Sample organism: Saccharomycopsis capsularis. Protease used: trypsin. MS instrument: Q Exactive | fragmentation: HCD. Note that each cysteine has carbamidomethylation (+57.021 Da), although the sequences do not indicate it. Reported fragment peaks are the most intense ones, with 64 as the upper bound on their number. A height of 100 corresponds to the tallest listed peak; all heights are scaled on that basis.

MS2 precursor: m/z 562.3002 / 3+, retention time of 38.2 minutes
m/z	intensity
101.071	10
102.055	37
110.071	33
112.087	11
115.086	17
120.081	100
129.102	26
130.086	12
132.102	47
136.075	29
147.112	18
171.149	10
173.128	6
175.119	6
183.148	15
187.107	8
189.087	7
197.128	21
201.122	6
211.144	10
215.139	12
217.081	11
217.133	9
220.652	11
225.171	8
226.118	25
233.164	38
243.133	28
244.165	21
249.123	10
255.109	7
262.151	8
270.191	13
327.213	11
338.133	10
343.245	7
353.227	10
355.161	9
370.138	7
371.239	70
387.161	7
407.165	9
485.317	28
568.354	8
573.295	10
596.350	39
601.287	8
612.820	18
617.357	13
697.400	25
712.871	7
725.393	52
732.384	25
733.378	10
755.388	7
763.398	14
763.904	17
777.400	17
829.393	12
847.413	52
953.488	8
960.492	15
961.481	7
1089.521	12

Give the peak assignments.
101.071  imm. Q
102.055  imm. E
112.087  imm. R-NH3
132.102  y1+
243.133  y2-H2O+
270.191  b2+
343.245  a3+
353.227  b3-H2O+
355.161  PQE internal
371.239  b3+
387.161  DDR internal
568.354  a5+
596.350  b5+
612.820  b10++
617.357  y5+
697.400  a6+
712.871  b12++
725.393  b6+
732.384  y6+
777.400  b13++
829.393  y7-H2O+
847.413  y7+
953.488  b8+
960.492  y8+
1089.521  y9+

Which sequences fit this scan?
* RLTPQEIDDRLSEL 0.99

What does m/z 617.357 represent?
m/z 617.357 is y5+: the last 5 residues (RLSEL), charge 1+.

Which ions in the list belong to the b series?
b2, b3, b5, b6, b8, b10, b12 and b13.